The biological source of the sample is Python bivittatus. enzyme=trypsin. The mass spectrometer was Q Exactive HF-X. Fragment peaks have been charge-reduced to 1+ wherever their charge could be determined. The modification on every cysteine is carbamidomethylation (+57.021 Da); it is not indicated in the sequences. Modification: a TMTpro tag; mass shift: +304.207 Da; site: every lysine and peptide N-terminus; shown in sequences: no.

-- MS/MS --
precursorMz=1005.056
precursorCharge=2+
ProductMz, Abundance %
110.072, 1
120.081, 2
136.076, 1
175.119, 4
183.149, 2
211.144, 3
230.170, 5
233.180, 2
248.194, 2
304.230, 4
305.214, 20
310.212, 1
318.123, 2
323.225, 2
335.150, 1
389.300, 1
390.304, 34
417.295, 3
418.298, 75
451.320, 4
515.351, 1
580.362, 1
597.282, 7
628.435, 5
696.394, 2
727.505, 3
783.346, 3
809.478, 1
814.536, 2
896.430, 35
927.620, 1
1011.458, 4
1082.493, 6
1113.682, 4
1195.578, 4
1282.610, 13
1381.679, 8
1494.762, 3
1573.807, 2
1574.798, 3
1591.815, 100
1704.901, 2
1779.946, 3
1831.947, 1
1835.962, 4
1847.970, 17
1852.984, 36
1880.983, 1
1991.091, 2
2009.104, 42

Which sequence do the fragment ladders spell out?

From precursor m/z 1005.056 and charge 2+, the neutral mass comes to 2008.097 Da.

Stepping through the y ions from the C-terminus, beginning from water plus a proton (19.018):
y1 175.119: +156.101 = R
y2 335.150: +160.031 = C(+57.02)
y4 597.282: +262.132 = a gap, perhaps V + Y
y? 783.346: +186.064 = a gap, perhaps W, or A + D, or E + G
y? 896.430: +113.084 = L/I
y? 1011.458: +115.028 = D
y? 1082.493: +71.035 = A
y? 1195.578: +113.085 = L/I
y? 1282.610: +87.032 = S
y? 1381.679: +99.069 = V
y? 1494.762: +113.083 = L/I
y? 1591.815: +97.053 = P
Interval from the last y ion to the full peptide (MH+): 417.29 = L/I with the terminal +304.21

b ions in order from the N-terminus, measured from a proton (1.007):
b1 418.298: +417.291 = L/I with the terminal +304.21
b2 515.351: +97.053 = P
b3 628.435: +113.084 = L/I
b4 727.505: +99.070 = V
b5 814.536: +87.031 = S
b6 927.620: +113.084 = L/I
b? 1113.682: +186.062 = a gap, perhaps W, or A + D, or E + G

Sequence with mass gaps: LPLVSLADL<186.064><262.132>CR. Each L may be isoleucine.

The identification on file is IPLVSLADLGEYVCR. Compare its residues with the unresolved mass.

GE accounts for the 186.064 gap (calc. 186.064).
YV accounts for the 262.132 gap (calc. 262.132).
Calculated mass 2008.099 Da; observed 2008.097 Da.

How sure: confident, 99%
Peak assignments: imm Y (136.076); y1 (175.119); internal PL-CO (183.149); internal PL (211.144); whole tag (305.214); internal PLV (310.212); y2-NH3 (318.123); y2 (335.150); a1 (390.304); b1 (418.298); b2 (515.351); y4 (597.282); b3 (628.435); b4 (727.505); y6 (783.346); b5 (814.536); y7 (896.430); b6 (927.620); y8 (1011.458); y9 (1082.493); b8 (1113.682); y10 (1195.578); y11 (1282.610); y12 (1381.679); y13 (1494.762); y14-H2O (1573.807); y14-NH3 (1574.798); y14 (1591.815); prec (2009.104)